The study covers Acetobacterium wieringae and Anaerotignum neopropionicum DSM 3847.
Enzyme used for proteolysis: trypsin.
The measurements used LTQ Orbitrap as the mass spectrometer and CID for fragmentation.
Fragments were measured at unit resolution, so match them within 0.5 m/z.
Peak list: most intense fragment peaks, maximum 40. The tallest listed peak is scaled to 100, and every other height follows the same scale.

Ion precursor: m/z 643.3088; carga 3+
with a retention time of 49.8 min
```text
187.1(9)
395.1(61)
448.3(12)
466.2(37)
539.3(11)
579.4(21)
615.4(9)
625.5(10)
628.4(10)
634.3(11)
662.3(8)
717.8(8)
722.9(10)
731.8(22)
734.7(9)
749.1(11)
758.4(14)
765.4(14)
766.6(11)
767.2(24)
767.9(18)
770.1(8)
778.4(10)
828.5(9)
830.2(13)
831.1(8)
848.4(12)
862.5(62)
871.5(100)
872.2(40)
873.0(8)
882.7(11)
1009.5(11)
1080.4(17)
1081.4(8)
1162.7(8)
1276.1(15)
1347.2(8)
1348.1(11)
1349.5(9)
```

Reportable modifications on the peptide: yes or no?
Yes, namely oxidation on M17.

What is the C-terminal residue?
That is lysine (K).

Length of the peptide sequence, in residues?
Residue count: 18.

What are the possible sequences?
SVDASFAAVADEWIATM(+15.99)K, probability 99%

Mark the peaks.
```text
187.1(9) b2
395.1(61) y3
448.3(12) unknown
466.2(37) y4
539.3(11) unknown
579.4(21) y5
615.4(9) unknown
625.5(10) unknown
628.4(10) unknown
634.3(11) unknown
662.3(8) unknown
717.8(8) unknown
722.9(10) b14-H2O++
731.8(22) b14++
734.7(9) y13++
749.1(11) unknown
758.4(14) b15-H2O++
765.4(14) y6
766.6(11) unknown
767.2(24) b15++
767.9(18) unknown
770.1(8) unknown
778.4(10) y14++
828.5(9) unknown
830.2(13) unknown
831.1(8) unknown
848.4(12) b9
862.5(62) y16-H2O++
871.5(100) y16++
872.2(40) unknown
873.0(8) unknown
882.7(11) b17-H2O++
1009.5(11) y8
1080.4(17) y9
1081.4(8) y9 isotope
1162.7(8) unknown
1276.1(15) unknown
1347.2(8) unknown
1348.1(11) unknown
1349.5(9) b13
```